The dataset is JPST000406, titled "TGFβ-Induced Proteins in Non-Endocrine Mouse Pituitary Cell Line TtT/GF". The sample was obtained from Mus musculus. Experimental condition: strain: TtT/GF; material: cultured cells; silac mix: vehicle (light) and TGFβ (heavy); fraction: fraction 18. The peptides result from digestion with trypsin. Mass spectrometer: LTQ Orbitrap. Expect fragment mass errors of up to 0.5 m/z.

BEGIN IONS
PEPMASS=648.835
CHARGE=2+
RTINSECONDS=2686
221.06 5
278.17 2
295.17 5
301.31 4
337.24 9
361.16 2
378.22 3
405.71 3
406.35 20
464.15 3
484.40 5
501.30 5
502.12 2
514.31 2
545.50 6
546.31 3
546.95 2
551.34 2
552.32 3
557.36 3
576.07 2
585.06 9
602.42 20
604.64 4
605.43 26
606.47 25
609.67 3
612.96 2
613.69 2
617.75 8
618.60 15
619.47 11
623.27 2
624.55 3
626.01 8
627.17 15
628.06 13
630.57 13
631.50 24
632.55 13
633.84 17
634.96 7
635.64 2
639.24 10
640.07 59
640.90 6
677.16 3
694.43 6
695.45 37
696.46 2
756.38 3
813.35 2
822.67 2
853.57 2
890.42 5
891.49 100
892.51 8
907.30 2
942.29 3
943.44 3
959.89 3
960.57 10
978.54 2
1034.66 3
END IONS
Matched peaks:
m/z 337.24: y3 +PSK[Label:13C(6)]
m/z 484.40: y4 +F
m/z 695.45: y6 +PN
m/z 891.49: y8 +PV
m/z 278.17: b3 +YGG
m/z 406.35: b4 +Q
m/z 602.42: b6 +PV
m/z 960.57: b9 +PNF
m/z 943.44: b9-NH3
m/z 378.22: a4
m/z 640.07: parent-H2O 2+
m/z 696.46: y6 13C
m/z 892.51: y8 13C
Candidate peptides: {"YGGQPVPNFPSK[Label:13C(6)]": "near certain"}
PTMs: a heavy SILAC label on K12
Formula: C54[13C]6H87N15O17
Intensity explained: 46%
Protein: Filamin-A (Flna, Q8BTM8)
Location: 1235-1246
Precursor neutral mass: 1295.655 Da